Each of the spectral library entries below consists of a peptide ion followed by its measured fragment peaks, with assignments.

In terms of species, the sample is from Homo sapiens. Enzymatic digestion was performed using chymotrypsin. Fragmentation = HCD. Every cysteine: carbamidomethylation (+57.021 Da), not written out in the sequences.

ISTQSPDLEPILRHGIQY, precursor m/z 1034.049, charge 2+
201.124 7 b2
212.104 3 int. TQ-18
216.099 4 int. QS
230.114 9 int. TQ
284.162 7 b3-18
292.130 4 y2-18
293.114 4 y2-17
299.136 7 int. STQ-18
299.173 3 int. GIQ
300.120 3 int. SPD
310.141 5 y2
317.147 11 int. STQ
319.199 4
326.173 4 int. PDL
386.169 8
404.180 6 int. STQS
412.221 4 b4-18
430.232 5 b4
455.216 8 int. PDLE
481.243 6
499.253 10 b5-18
517.264 11 b5
542.248 5
617.307 10 y5
669.883 3 y11(2+)
685.386 3
729.345 6 b7
773.409 17 y6
775.923 25 y13(2+)
819.440 14 y14(2+)
822.943 8 b15(2+)
842.429 3 b8
865.486 5
874.463 3 y15-18(2+)
874.959 8 y15-17(2+)
879.485 11 b16(2+)
879.986 12 b16(2+) M+1
883.469 5 y15(2+)
886.493 12 y7
915.557 3
924.988 4 y16-18(2+)
925.488 7 y16-17(2+)
933.993 14 y16(2+)
943.514 17 b17(2+)
953.021 4
953.461 5 b9-18
969.002 3 y17-17(2+)
971.472 7 b9
977.509 12 y17(2+)
999.578 3 y8
1016.041 3
1016.540 5
1025.047 14 parent-18(2+)
1025.546 24 parent-17(2+)
1079.607 3 y9-17
1096.631 100 y9
1225.674 26 y10
1338.758 20 y11
1450.796 7 b13
1453.786 7 y12
1533.819 3 y13-17
1550.838 71 y13
1587.855 5 b14
1637.871 23 y14
Estimated confidence: 99%

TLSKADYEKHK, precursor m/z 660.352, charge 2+
129.103 42 y1-18
130.087 6 y1-17
147.113 17 y1
156.077 10
187.145 98 a2
198.124 7 int. SK-18
215.140 41 b2
216.135 54 int. SK
231.125 5
266.162 28 y2-18
284.173 59 y2
302.173 12 b3
394.258 3 y3-18
402.200 5 int. SKAD
412.269 16 y3
430.268 7 b4
471.230 8
479.180 4 int. ADYE
483.295 8 b5-18
489.241 4
500.767 6 y8-18(2+)
501.306 14 b5
509.772 20 y8(2+)
535.771 4
541.312 7 y4
544.283 24 y9-18(2+)
553.288 100 y9(2+)
569.291 3
573.304 4
578.296 48 b10-18(2+)
587.301 19 b10(2+)
596.307 33
600.825 4 y10-18(2+)
607.275 4
609.830 15 y10(2+)
616.333 21 b6
633.831 3
638.341 9
642.344 6
642.843 6
651.349 85 parent-18(2+)
655.287 4
694.307 9
704.376 24 y5
726.324 12
735.371 4
762.345 3
779.397 7 b7
801.392 5 y6-18
819.403 30 y6
822.403 11
872.429 11 y7-18
890.440 74 y7
908.440 16 b8
941.451 12
959.462 3
977.473 6
1018.534 18 y8
1036.535 31 b9
1087.558 7 y9-18
1105.568 60 y9
1155.584 11 b10-18
1173.594 4 b10
1191.605 9
Estimated confidence: 99%

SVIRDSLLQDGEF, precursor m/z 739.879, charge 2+
129.103 4
130.050 3
136.076 3
159.077 4 int. GE-28
159.113 13 a2
166.087 27 y1
173.056 9 int. DG
182.082 4
187.072 19 int. GE
187.108 8 b2
227.067 3
229.119 3
231.114 4
242.151 7 int. LQ
244.094 12 int. QD
274.104 4
277.119 23 y2-18
282.182 4 b3-18
284.089 8 int. DGE-18
293.114 9
295.130 3 y2
301.115 7 int. QDG
302.099 27 int. DGE
334.141 3 y3-18
357.178 5 int. LQD
391.130 4
395.121 4
412.148 7
413.132 6
413.223 4
430.159 11 int. QDGE
442.766 3 b8(2+)
449.168 3 y4-18
456.295 7 b4
467.179 4 y4
543.243 4
564.308 3 b10(2+)
571.322 5 b5
577.227 8 y5-18
592.820 4 b11(2+)
595.238 8 y5
626.839 3
627.320 3
658.354 9 b6
708.323 4 y6
717.375 22
743.444 13 a7
753.428 4 b7-18
771.439 61 b7
826.481 4
856.528 20 a8
884.523 100 b8
941.509 5
984.587 11 a9
1012.582 75 b9
1070.485 3
1127.608 35 b10
1167.605 4 b11-17
1179.568 5 y10
1184.631 28 b11
1285.680 5 a12
1292.653 5 y11
1296.653 3 b12-17
1313.674 23 b12
Estimated confidence: 99%

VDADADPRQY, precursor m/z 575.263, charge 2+
136.076 1 imm(Y)
143.118 1
159.077 3 int. DA-28
169.098 6
182.082 1 y1
187.072 6 int. DA
187.108 12 a2
201.088 1
215.103 25 b2
230.114 1
254.162 2 int. PR
258.109 1 int. ADA
286.141 5 b3
302.099 6 int. DAD
311.173 1
355.126 1
373.137 5 int. DADA
382.221 1 int. PRQ
383.158 2 b4-18
400.232 1
401.168 4 b4
488.164 2
546.269 3 y4-17
563.296 100 y4
587.233 1 b6
678.323 4 y5
749.360 8 y6
864.387 10 y7
935.424 16 y8
1050.452 12 y9
Estimated confidence: 99%